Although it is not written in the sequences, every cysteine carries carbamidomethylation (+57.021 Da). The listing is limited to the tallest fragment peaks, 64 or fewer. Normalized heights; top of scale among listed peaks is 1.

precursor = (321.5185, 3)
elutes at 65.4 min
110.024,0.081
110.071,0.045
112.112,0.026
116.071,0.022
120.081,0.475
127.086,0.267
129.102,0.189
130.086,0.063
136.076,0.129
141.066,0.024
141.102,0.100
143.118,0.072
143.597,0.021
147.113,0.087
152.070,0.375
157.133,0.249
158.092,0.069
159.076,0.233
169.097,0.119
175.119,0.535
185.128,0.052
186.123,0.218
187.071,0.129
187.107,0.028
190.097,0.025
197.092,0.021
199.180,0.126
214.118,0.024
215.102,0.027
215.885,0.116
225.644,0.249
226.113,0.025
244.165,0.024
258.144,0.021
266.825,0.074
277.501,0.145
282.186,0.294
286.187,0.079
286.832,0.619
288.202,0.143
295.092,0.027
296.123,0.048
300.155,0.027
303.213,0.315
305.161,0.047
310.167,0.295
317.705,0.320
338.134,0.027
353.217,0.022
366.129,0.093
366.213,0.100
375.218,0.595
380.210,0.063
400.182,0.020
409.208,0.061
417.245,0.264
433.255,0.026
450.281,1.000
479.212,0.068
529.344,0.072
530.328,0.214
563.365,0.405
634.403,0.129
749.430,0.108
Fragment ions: y1+ +R at 175.119, y2+ +K at 303.213, y3+ +F at 450.281, y3++ at 225.644, y4+ +I at 563.365, y4++ at 282.186, y5+ +A at 634.403, y5++ at 317.705, y6+ +D at 749.430, y6++ at 375.218, b2+ +NV at 214.118, b4+ +DA at 400.182, y1-NH3+ at 158.092, y2-NH3+ at 286.187, y2-NH3++ at 143.597, y3-NH3+ at 433.255, y6-H2O++ at 366.213, b2-NH3+ at 197.092, a2+ at 186.123, int. AI-CO at 157.133, int. DA-CO at 159.076, int. AI at 185.128, int. DA at 187.071, int. VD-CO at 187.107, int. VD at 215.102, int. DAI at 300.155, immonium F at 120.081
Ranking:
1. NVDAIFKR	secure
Modified residues: none | Molecular formula: C43H71N13O12 | Precursor mass error: -0.9 ppm | Explained intensity: 58% | Backbone bonds with an ion: 6 of 7 | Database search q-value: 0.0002

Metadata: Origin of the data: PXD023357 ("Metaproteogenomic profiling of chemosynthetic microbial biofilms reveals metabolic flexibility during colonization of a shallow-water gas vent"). Recorded for this sample: organism: microbial mat metagenome (Epsilon- and Gammaproteobacteria); material: filamentous microbial biofilm; setting: shallow-water marine gas vent, about 3 m depth; extract: total protein, Laemmli buffer and urea, in-gel trypsin digest; method: label-free nanoLC-MS/MS, C18, Q Exactive HF, data-dependent acquisition. Cleaved with trypsin.